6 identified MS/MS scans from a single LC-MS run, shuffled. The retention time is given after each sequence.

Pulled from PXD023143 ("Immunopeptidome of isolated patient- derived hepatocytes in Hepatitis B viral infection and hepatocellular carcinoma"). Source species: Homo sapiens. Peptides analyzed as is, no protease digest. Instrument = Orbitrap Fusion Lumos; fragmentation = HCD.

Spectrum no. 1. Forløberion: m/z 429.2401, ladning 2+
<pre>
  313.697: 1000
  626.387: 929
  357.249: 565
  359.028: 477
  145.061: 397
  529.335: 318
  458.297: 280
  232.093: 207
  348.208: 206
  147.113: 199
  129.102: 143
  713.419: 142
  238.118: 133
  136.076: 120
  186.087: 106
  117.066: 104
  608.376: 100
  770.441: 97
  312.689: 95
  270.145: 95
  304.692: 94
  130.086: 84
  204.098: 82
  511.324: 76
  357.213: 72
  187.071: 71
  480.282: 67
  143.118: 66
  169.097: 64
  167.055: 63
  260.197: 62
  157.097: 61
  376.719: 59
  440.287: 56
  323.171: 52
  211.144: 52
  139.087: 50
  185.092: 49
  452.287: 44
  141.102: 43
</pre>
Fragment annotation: 147.11 [y1 +K], 260.20 [y2 +L], 357.25 [y3 +P], 458.30 [y4 +T], 529.34 [y5 +A], 626.39 [y6 +P], 313.70 [y6++], 713.42 [y7 +S], 357.21 [y7++], 770.44 [y8 +G], 145.06 [b2 +SG], 232.09 [b3 +S], 129.10 [y1-H2O], 130.09 [y1-NH3], 440.29 [y4-H2O], 511.32 [y5-H2O], 608.38 [y6-H2O], 304.69 [y6-H2O++], 348.21 [y7-H2O++], 376.72 [y8-H2O++], 117.07 [a2], 204.10 [a3], 141.10 [int PA-CO], 157.10 [int SP-CO], 169.10 [int PA], 185.09 [int SP], 211.14 [int PL], 270.15 [int PAT], 480.28 [int PATPL]
Match: SGSPATPLK
Assignment confidence: 0.99
Could also be: nothing close
Elution time: 33.5 minutes

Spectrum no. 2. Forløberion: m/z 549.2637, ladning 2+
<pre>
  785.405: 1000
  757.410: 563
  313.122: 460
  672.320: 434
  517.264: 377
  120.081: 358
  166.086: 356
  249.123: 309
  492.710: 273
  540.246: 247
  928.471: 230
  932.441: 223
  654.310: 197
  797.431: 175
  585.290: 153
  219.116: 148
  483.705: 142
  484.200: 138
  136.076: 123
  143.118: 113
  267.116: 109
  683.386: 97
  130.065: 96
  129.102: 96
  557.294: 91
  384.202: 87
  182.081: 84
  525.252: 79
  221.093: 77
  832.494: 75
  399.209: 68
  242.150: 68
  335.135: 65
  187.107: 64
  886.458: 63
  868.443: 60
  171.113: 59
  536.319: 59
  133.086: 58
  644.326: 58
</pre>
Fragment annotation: 166.09 [y1 +F], 313.12 [y2 +M(+15.99)], 399.21 [b3 +RQN], 585.29 [b4 +W], 672.32 [b5 +S], 785.41 [b6 +I], 932.44 [b7 +M(+15.99)], 249.12 [y2-CH4SO], 654.31 [b5-H2O], 384.20 [b6-H2O++], 868.44 [b7-CH4SO], 557.29 [a4], 644.33 [a5], 757.41 [a6], 517.26 [precursor-CH4SO++], 120.08 [imm F]
Match: RQNWSIM(+15.99)F
Assignment confidence: 0.99
Could also be: nothing close
Probable co-eluting peptide: AVMNFVVRY (2+, m/z 549.79): 171.11 [b2], 182.08 [y1], 536.32 [y4], 683.39 [y5], 797.43 [y6], 928.47 [y7]
Elution time: 75.1 minutes

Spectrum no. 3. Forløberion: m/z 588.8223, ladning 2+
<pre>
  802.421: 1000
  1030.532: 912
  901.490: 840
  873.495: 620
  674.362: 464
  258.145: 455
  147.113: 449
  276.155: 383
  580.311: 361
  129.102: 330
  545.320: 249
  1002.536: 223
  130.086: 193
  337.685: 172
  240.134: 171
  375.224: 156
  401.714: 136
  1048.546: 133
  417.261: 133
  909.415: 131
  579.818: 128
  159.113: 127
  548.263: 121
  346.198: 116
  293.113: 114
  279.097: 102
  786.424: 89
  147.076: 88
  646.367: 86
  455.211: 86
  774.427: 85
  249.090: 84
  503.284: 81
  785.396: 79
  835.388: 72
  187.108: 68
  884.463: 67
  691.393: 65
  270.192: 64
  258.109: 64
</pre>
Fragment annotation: 147.11 [y1 +K], 276.16 [y2 +E], 375.22 [y3 +V], 503.28 [y4 +Q], 270.19 [b2 +RI], 417.26 [b3 +F], 545.32 [b4 +Q], 674.36 [b5 +E], 337.69 [b5++], 802.42 [b6 +Q], 401.71 [b6++], 901.49 [b7 +V], 1030.53 [b8 +E], 129.10 [y1-H2O], 130.09 [y1-NH3], 258.15 [y2-H2O], 785.40 [b6-NH3], 884.46 [b7-NH3], 646.37 [a5], 774.43 [a6], 873.50 [a7], 1002.54 [a8], 579.82 [precursor-H2O++], 580.31 [precursor-NH3++], 258.11 [int QE]
Match: RIFQEQVEK
Assignment confidence: 0.99
Could also be: nothing close
Elution time: 37.3 minutes

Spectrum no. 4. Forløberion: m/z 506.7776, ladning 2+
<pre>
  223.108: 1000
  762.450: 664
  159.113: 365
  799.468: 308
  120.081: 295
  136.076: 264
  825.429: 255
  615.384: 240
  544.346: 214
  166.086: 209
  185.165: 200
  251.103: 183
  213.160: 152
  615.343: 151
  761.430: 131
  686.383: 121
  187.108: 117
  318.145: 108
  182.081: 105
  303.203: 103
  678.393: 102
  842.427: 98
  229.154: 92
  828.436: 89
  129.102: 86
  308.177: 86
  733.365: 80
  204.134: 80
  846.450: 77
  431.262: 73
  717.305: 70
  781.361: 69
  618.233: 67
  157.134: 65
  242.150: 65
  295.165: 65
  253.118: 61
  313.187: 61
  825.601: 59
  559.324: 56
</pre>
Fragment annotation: 204.13 [y2 +GK], 303.20 [y3 +V], 431.26 [y4 +Q], 544.35 [y5 +L], 615.38 [y6 +A], 762.45 [y7 +F], 251.10 [b2 +SY], 129.10 [y1-H2O], 187.11 [y2-NH3], 223.11 [a2], 242.15 [int LQ], 313.19 [int ALQ], 120.08 [imm F], 136.08 [imm Y]
Match: SYFALQVGK
Assignment confidence: 0.99
Could also be: nothing close
Elution time: 65.5 minutes

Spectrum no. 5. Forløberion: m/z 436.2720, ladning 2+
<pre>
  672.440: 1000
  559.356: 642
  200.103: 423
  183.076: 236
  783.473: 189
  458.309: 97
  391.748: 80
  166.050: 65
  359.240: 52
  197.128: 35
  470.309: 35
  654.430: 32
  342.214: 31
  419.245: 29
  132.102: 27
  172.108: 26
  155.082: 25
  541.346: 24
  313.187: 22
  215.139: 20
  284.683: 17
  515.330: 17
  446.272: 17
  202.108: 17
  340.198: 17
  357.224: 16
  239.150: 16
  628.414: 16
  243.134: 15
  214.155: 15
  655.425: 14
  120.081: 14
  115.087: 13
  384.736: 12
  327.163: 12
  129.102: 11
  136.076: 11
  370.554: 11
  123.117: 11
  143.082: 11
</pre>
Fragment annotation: 132.10 [y1 +L], 359.24 [y3 +RA], 458.31 [y4 +V], 559.36 [y5 +T], 672.44 [y6 +I], 200.10 [b2 +AQ], 313.19 [b3 +I], 342.21 [y3-NH3], 541.35 [y5-H2O], 654.43 [y6-H2O], 783.47 [y7-NH3], 391.75 [y7-H2O++], 183.08 [b2-NH3], 172.11 [a2], 197.13 [int IT-H2O], 215.14 [int IT], 357.22 [int TVR], 470.31 [int ITVR]
Match: AQITVRAL
Assignment confidence: 0.99
Could also be: nothing close
Elution time: 56.2 minutes

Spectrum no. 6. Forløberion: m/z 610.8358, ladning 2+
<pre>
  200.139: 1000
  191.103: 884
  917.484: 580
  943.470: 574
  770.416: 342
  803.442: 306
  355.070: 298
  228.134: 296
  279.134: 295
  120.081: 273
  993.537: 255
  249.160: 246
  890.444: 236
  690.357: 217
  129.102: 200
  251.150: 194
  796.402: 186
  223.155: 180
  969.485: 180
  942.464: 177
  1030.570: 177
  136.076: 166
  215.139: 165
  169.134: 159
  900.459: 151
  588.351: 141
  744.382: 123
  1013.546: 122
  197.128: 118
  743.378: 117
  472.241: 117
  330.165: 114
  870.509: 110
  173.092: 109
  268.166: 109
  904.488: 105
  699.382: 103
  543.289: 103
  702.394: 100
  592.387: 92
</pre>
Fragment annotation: 191.10 [y2 +TA], 993.54 [y9], 228.13 [b2 +NI], 699.38 [b6], 770.42 [b7 +A], 917.48 [b8 +F], 1030.57 [b9 +I], 173.09 [y2-H2O], 900.46 [b8-NH3], 1013.55 [b9-NH3], 200.14 [a2], 197.13 [int IT-H2O], 215.14 [int IT], 120.08 [imm F]
Match: NITNKQAFITA
Assignment confidence: 0.99
Could also be: nothing close
Elution time: 54.7 minutes